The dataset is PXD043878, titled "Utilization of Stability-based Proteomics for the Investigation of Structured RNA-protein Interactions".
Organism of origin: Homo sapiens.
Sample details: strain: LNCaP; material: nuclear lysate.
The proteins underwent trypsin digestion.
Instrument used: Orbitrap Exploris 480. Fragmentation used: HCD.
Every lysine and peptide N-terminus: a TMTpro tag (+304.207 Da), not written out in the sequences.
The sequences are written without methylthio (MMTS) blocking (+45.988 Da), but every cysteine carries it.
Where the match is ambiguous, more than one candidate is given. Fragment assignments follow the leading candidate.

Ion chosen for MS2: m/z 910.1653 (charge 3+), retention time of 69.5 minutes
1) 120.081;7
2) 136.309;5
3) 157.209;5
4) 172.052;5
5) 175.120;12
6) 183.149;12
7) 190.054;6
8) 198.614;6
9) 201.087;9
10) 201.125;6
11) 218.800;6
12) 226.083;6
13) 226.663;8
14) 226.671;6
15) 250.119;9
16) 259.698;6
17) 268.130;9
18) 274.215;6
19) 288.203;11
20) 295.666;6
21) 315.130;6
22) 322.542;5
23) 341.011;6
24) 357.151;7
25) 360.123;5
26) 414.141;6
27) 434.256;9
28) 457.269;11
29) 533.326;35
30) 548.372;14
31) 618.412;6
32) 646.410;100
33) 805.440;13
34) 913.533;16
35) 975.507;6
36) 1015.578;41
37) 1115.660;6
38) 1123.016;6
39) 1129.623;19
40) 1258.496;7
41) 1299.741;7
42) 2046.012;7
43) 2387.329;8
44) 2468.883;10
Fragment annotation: 175.120 y1 +R | 288.203 y2 +L | 805.440 y7 | 1015.578 y9 +PI | 1129.623 y10 +N | 434.256 b1 +E | 533.326 b2 +V | 646.410 b3 +I | 1115.660 b8 | 913.533 b6-H2O | 618.412 a3 | 201.087 internal-AE | 201.125 internal-IS | 315.130 internal-AEN
Proposed peptide: EVIPSTLAENAGLNPISTVTELR
Posterior probability: 90%
Other possibilities: n/a
Theoretical neutral mass: 2727.4979 Da
Mass error: -8.7 ppm
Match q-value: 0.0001
Protein match: T-complex protein 1 subunit delta (CCT4, P50991)
Position in protein: 459-481
Termini: one end was not made by the enzyme